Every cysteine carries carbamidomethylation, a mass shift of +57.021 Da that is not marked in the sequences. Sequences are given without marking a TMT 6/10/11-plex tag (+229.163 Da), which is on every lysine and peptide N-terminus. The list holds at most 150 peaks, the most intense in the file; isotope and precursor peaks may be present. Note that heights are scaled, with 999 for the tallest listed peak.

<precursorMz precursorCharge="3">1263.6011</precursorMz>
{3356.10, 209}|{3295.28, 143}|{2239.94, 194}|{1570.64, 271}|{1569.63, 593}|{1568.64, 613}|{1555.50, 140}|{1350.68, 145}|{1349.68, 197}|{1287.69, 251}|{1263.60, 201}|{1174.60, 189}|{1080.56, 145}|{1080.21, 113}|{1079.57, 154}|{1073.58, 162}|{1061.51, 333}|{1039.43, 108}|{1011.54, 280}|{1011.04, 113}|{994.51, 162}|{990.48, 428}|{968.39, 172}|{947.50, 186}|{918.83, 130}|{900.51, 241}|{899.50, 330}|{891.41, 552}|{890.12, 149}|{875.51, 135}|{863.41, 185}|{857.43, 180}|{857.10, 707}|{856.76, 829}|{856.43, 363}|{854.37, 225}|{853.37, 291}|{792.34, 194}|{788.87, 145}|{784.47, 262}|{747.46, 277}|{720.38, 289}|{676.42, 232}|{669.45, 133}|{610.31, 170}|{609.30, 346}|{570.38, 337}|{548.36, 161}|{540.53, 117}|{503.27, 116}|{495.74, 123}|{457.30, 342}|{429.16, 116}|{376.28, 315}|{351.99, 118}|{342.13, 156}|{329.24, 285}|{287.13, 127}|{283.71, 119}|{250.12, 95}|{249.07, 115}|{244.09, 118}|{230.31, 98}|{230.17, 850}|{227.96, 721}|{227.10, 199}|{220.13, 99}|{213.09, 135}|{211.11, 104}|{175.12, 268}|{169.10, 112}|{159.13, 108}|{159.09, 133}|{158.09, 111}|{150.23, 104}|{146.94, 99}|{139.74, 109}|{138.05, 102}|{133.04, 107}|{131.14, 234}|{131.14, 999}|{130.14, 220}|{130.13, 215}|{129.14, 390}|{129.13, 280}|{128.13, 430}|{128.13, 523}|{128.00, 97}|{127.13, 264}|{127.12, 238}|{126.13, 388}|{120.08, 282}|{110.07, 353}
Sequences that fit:
- SADECVVALCNQWYLNYGEPEWQAQATK [90%]
Modifications: only the fixed ones | Monoisotopic mass: 3787.8016 Da | Precursor mass error: -5.3 ppm | Bond coverage: 12 of 27 | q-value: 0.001 | Observed mass: 3787.781 Da
Marked peaks: 131.14 tag reporter, 230.17 cleaved tag, 891.41 b6, 128.13 tag reporter, 128.13 tag reporter, 990.48 b7, 129.14 tag reporter, 126.13 tag reporter, 1061.51 b8, 376.28 y1, 129.13 tag reporter, 747.46 y5, 127.13 tag reporter, 1287.69 y9, 127.12 tag reporter, 131.14 tag reporter, 676.42 y4, 130.14 tag reporter, 130.13 tag reporter, 1263.60 p^3, 792.34 b5, 1174.60 b9, 863.41 a6, 548.36 y3, 875.51 y6, 159.09 Imm-W, 503.27 b3, 133.04 Imm-C(cam)

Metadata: Sample origin: Drosophila melanogaster. The sample: material: embryos; time: 18-24 h after egg laying; extract: anti-HA immunoprecipitation; mixed conditions: BRWD3-HA IP and Oregon-R control IP, 3 replicates each. Enzyme used for proteolysis: trypsin. Which instrument and fragmentation? Orbitrap Fusion and HCD.